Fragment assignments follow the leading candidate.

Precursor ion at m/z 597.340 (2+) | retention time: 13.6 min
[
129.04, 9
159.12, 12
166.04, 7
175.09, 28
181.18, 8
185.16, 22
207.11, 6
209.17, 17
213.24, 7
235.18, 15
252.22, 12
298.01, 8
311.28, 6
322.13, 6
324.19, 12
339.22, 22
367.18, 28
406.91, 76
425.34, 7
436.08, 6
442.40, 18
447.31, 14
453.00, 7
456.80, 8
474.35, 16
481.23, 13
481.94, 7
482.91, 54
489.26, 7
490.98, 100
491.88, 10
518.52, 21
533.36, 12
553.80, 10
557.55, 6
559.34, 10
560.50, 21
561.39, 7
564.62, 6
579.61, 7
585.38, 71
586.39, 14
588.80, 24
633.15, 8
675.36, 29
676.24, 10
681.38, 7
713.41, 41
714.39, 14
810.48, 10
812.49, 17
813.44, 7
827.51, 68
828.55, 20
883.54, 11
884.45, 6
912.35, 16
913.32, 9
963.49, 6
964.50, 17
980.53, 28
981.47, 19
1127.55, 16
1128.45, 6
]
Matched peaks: b2 159.12, y1 175.09, a4 339.22, b4 367.18, b5 481.23, y8^2+ 482.91, y9^2+ 518.52, y10^2+ 553.80, y5 585.38, y5 isotope 586.39, y6 713.41, y6 isotope 714.39, y7-NH3 810.48, y7 827.51, y7 isotope 828.55, y8 964.50
ID: SAAHNKPSLIR
ID confidence: very high, 99%
Mods: none | Elemental formula: C51H88N18O15 | Explained intensity: 39% | Cleavages seen: 7 of 10 | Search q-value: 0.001 | Precursor neutral mass: 1192.665 Da | Residues whose order the peaks leave open: P7-I10

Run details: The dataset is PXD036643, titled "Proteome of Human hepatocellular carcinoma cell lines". The sample material stems from Homo sapiens. Proteomic profiling of nine commonly used hepatocellular carcinoma cell lines, with each cell line's digest fractionated by high-pH reversed-phase chromatography into six fractions and analysed by data-dependent LC-MS/MS. The aim is a proteome overview of the cell lines and a spectral library for DIA quantification. The runs here are the six fractions of one replicate of the HCCLM3 cell line. The sample: run type: fraction series; strain: HCCLM3; material: cultured cells; health: hepatocellular carcinoma; medium: DMEM with 10% fetal bovine serum; extract: whole-cell lysate tryptic peptides, high-pH reversed-phase fractionated; fraction: 4. The proteins had been digested by trypsin. Recorded with HCD fragmentation (instrument: Q Exactive HF). Low-resolution MS/MS; allow 0.5 m/z on fragment masses.